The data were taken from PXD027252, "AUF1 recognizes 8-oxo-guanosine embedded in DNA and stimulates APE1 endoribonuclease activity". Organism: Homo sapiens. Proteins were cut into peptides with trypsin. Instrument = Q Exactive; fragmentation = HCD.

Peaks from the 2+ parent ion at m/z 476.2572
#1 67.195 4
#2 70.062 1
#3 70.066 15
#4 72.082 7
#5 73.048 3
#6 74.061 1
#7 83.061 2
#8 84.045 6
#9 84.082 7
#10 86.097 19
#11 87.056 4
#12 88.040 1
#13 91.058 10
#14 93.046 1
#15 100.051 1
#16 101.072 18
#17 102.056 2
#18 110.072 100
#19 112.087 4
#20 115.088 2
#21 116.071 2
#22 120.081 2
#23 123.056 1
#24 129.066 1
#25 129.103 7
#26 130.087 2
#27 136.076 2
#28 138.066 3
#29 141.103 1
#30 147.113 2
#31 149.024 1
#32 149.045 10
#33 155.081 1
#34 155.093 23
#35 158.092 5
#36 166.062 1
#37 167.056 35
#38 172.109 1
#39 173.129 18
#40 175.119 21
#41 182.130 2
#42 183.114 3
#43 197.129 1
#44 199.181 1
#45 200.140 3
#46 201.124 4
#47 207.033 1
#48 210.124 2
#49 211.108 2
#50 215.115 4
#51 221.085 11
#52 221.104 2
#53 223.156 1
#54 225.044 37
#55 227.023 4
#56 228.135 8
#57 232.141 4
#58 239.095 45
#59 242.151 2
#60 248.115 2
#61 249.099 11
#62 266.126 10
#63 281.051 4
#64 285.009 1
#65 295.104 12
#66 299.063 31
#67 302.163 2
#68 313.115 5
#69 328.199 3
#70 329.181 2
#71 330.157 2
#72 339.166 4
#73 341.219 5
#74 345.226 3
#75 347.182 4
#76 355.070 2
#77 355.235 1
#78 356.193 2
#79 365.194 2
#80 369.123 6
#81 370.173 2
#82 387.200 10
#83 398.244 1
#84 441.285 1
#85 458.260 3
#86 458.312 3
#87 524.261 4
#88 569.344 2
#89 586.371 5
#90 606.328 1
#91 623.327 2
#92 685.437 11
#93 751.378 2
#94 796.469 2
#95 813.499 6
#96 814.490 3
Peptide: SLQVHPDR
Certainty: 45%
Alternatives: something else (55%)
Neutral mass: 950.500 Da
Fragment assignments: [(175.119, "y1 +R"), (387.200, "y3 +PD"), (524.261, "y4 +H"), (623.327, "y5 +V"), (201.124, "b2 +SL"), (329.181, "b3 +Q"), (158.092, "y1-NH3"), (370.173, "y3-NH3"), (183.114, "b2-H2O"), (173.129, "a2"), (341.219, "int(LQV)"), (365.194, "int(QVH)"), (70.066, "imm P"), (72.082, "imm V"), (84.045, "imm Q-NH3"), (86.097, "imm L/I"), (88.040, "imm D"), (101.072, "imm Q"), (110.072, "imm H"), (112.087, "imm R-NH3")]